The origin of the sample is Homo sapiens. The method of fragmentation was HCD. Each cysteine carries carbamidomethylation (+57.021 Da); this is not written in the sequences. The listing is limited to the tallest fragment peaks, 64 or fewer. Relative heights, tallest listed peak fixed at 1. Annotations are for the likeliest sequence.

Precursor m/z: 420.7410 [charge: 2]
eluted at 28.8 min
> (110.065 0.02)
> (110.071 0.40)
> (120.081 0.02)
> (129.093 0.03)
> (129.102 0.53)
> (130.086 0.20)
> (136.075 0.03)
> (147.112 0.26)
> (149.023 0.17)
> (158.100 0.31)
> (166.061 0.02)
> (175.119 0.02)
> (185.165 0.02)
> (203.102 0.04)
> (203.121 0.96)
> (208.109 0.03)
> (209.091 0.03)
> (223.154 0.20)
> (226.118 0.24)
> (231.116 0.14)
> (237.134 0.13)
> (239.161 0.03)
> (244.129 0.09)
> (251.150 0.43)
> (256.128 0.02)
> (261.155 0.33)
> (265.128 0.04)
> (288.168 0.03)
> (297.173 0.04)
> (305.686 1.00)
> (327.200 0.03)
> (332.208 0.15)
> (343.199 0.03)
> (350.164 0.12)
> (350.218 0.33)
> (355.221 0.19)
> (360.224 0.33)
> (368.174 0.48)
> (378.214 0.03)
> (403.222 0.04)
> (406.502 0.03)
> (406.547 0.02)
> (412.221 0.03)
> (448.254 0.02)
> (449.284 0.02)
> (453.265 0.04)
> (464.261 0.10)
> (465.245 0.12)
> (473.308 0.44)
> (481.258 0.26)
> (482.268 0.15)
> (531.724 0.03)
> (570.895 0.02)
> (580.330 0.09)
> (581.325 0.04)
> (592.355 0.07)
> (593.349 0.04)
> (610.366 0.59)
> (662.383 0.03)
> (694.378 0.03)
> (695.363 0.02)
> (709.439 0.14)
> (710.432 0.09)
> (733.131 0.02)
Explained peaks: 110.07 immonium H | 129.10 y(1)-H2O | 130.09 y(1)-NH3 | 147.11 y(1) | 203.12 a(2) | 223.15 internal-HL-CO | 231.12 b(2) | 237.13 internal-VH | 244.13 y(2)-NH3 | 251.15 internal-HL | 261.16 y(2) | 297.17 y(5)-NH3^2 | 305.69 y(5)^2 | 327.20 internal-LVN | 343.20 y(3)-NH3 | 350.16 b(3)-H2O | 350.22 internal-VHL | 355.22 y(6)^2 | 360.22 y(3) | 368.17 b(3) | 449.28 internal-VHLV | 453.27 a(4) | 464.26 internal-HLVN | 473.31 y(4) | 481.26 b(4) | 580.33 b(5) | 610.37 y(5) | 709.44 y(6)
Leading candidate: MVHLVNK, probability 99%
Modifications: none | Elemental formula: C37H65N11O9S | Monoisotopic mass: 839.4687 Da | Matched intensity: 79% | Cleavages seen: 6 of 6 | Observed mass: 839.467 Da | Stretches of unproven order: none